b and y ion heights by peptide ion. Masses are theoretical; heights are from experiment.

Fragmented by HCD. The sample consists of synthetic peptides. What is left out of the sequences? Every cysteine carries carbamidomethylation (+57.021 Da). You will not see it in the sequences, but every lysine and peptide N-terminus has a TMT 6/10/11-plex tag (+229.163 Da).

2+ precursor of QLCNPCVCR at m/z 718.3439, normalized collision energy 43
175.119 ... 599 "y1"
335.150 ... 170 "y2"
358.229 ... 999 "b1"
434.218 ... 110 "y3"
471.313 ... 509 "b2"
594.249 ... 40 "y4"
631.344 ... 390 "b3"
691.301 ... 460 "y5"
745.386 ... 779 "b4"
805.344 ... 140 "y6"
842.439 ... 50 "b5"
965.375 ... 160 "y7"
1002.470 ... 90 "b6"
1078.459 ... 140 "y8"

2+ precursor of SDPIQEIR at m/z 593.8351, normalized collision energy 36
175.119 ... 260 "y1"
288.203 ... 490 "y2"
317.202 ... 70 "b1"
417.246 ... 20 "y3"
432.229 ... 919 "b2"
529.282 ... 110 "b3"
545.304 ... 20 "y4"
642.366 ... 200 "b4"
755.441 ... 999 "y6"
770.425 ... 140 "b5"
870.468 ... 30 "y7"
899.467 ... 280 "b6"
1012.551 ... 50 "b7"

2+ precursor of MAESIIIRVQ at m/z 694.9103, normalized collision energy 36
147.076 ... 220 "y1"
246.145 ... 100 "y2"
361.211 ... 370 "b1"
402.246 ... 60 "y3"
432.248 ... 170 "b2"
515.330 ... 110 "y4"
561.290 ... 260 "b3"
572.341 ... 689 "b8++"
621.876 ... 170 "b9++"
628.414 ... 170 "y5"
648.322 ... 460 "b4"
741.498 ... 120 "y6"
761.406 ... 999 "b5"
828.530 ... 390 "y7"
874.491 ... 809 "b6"
957.573 ... 250 "y8"
987.575 ... 240 "b7"
1028.610 ... 659 "y9"

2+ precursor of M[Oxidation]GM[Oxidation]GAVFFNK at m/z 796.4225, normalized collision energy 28
376.276 ... 579 "y1"
377.206 ... 619 "b1"
434.227 ... 120 "b2"
490.319 ... 599 "y2"
581.262 ... 80 "b3"
637.387 ... 619 "y3"
709.321 ... 180 "b5"
784.456 ... 999 "y4"
808.389 ... 220 "b6"
883.524 ... 320 "y5"
954.561 ... 170 "y6"
955.458 ... 100 "b7"
1011.582 ... 310 "y7"
1102.526 ... 80 "b8"
1215.639 ... 160 "y9"

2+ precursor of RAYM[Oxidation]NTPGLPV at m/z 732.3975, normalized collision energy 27
215.139 ... 999 "y2"
328.223 ... 30 "y3"
386.271 ... 10 "b1"
482.297 ... 90 "y5"
491.753 ... 50 "b6++"
568.790 ... 150 "b8++"
625.332 ... 899 "b9++"
673.858 ... 60 "b10++"
982.498 ... 50 "b6"
1136.572 ... 20 "b8"
1249.656 ... 230 "b9"

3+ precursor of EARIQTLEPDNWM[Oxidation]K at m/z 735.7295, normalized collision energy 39
293.679 ... 253 "b3++"
350.221 ... 40 "b4++"
359.213 ... 240 "b1"
376.276 ... 986 "y1"
414.250 ... 120 "b5++"
430.250 ... 93 "b2"
464.774 ... 306 "b6++"
518.260 ... 53 "y6++"
521.316 ... 306 "b7++"
523.311 ... 186 "y2"
585.838 ... 999 "b8++"
586.351 ... 999 "b3"
634.364 ... 80 "b9++"
691.878 ... 706 "b10++"
699.435 ... 53 "b4"
709.390 ... 306 "y3"
748.899 ... 293 "b11++"
823.433 ... 67 "y4"
827.494 ... 40 "b5"
841.939 ... 40 "b12++"
928.541 ... 93 "b6"
1035.513 ... 40 "y6"
1041.625 ... 80 "b7"
1170.668 ... 266 "b8"
1382.748 ... 80 "b10"
1496.791 ... 53 "b11"